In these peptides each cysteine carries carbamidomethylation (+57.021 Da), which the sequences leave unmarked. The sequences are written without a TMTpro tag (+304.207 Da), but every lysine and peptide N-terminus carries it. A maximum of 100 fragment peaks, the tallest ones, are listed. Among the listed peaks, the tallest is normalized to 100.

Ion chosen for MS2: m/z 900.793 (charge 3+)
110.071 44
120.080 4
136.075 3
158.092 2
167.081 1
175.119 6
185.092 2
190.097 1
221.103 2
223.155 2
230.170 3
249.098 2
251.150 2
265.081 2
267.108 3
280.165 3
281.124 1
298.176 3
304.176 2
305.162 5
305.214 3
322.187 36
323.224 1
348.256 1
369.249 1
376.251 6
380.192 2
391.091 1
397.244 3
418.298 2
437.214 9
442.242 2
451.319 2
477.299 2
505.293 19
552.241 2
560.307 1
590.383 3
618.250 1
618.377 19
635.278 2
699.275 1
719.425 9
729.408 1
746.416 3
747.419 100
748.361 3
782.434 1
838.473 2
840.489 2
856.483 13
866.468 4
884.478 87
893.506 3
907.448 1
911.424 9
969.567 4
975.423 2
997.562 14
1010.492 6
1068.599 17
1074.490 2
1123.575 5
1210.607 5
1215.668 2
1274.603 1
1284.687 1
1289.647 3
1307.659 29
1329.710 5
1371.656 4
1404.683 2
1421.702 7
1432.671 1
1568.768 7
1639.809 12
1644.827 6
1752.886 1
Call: AELEHIAFNPSLVYLM[+15.9949]DDFR
Posterior probability: 99%
Mods: oxidation on M16
Chemical formula: C117[13C]7H187N27[15N]2O36S
Calculated mass: 2699.3590 Da
Bonds covered: 17 of 19
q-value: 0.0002
From protein: Collagen alpha-3(VI) chain (Col6a3, E9PWQ3)
Position in protein: 783-802
Assigned peaks:
  110.071 imm(H)
  120.080 imm(F)
  136.075 imm(Y)
  158.092 y1-17
  167.081 internal-PS-18
  175.119 y1
  185.092 internal-PS
  223.155 internal-HI-28
  249.098 internal-EH-18
  251.150 internal-HI
  267.108 internal-EH
  280.165 internal-PSL-18
  298.176 internal-PSL
  304.176 y2-18
  305.162 y2-17
  305.214 whole tag
  322.187 y2
  348.256 a1
  376.251 b1
  380.192 internal-LEH
  397.244 internal-PSLV
  437.214 y3
  477.299 a2
  505.293 b2
  552.241 y4
  560.307 internal-PSLVY
  590.383 a3
  618.377 b3
  635.278 y5-64
  699.275 y5
  719.425 a4
  729.408 b4-18
  747.419 b4
  748.361 y6-64
  856.483 a5
  866.468 b5-18
  884.478 b5
  911.424 y7-64
  969.567 a6
  975.423 y7
  997.562 b6
  1010.492 y8-64
  1068.599 b7
  1074.490 y8
  1123.575 b17-18^2
  1210.607 y10-64
  1215.668 b8
  1274.603 y10
  1307.659 y11-64
  1329.710 b9
  1371.656 y11
  1421.702 y12-64
  1568.768 y13-64
  1639.809 y14-64
  1752.886 y15-64

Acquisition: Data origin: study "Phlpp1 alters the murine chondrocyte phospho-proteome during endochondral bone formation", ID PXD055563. Sample source (organism): Mus musculus. The peptides come from proteins digested with trypsin. Acquisition was done on Orbitrap Fusion Lumos.